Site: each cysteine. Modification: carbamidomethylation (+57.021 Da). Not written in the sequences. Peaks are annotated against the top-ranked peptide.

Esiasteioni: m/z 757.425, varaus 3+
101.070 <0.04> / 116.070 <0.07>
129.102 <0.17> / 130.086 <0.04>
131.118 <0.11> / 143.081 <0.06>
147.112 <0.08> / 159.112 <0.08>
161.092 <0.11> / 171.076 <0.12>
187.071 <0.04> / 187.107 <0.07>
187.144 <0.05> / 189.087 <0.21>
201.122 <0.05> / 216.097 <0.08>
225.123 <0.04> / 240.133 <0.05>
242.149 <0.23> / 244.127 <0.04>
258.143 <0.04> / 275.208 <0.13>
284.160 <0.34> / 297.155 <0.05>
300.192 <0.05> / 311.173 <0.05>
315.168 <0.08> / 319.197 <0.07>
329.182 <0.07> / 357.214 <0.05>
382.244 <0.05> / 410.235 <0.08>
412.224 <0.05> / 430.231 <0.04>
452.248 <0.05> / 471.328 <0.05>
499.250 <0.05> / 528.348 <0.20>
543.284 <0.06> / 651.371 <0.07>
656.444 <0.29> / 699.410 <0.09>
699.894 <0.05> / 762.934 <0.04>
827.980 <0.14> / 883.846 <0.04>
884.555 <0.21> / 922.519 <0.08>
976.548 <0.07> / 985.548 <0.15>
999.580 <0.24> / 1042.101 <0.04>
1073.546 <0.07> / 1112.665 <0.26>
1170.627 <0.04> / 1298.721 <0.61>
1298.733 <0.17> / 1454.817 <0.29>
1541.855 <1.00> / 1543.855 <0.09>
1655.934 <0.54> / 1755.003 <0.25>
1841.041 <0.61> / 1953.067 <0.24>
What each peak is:
147.112	y1 +K
275.208	y2 +K
471.328	y4 +PV
528.348	y5 +G
656.444	y6 +K
884.555	y8 +LD
999.580	y9 +D
1112.665	y10 +L
1298.733	y12 +GE
699.410	y13++ +V
1454.817	y14 +G
1541.855	y15 +S
827.980	y16++ +I
1841.041	y18 +SV
189.087	b2 +ST
430.231	b4 +LQ
129.102	y1-H2O
130.086	y1-NH3
976.548	y19-NH3++
171.076	b2-H2O
284.160	b3-H2O
412.224	b4-H2O
499.250	b5-H2O
161.092	a2
159.112	internal-SV-CO
187.071	internal-GE
187.107	internal-SV
201.122	internal-IS
216.097	internal-QS
240.133	internal-ISG-H2O
242.149	internal-LQ
244.127	internal-DK
258.143	internal-ISG
297.155	internal-QSV-H2O
300.192	internal-SVI
311.173	internal-LQS-H2O
315.168	internal-QSV
329.182	internal-LQS
357.214	internal-LDK
382.244	internal-KGPV
101.070	immonium Q
Leading candidate: STLQSVISGVGELDLDKGPVKK
Match probability: 0.99
Intensity explained: 68%; Bonds covered: 15 of 21; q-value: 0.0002

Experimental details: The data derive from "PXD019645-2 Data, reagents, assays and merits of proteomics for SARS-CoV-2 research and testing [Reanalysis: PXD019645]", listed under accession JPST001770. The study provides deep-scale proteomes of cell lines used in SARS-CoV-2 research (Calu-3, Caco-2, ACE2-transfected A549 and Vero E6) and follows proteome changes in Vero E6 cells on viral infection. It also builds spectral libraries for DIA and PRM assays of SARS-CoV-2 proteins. Enzymatic digestion was performed using trypsin. The instrument used was Orbitrap Fusion Lumos.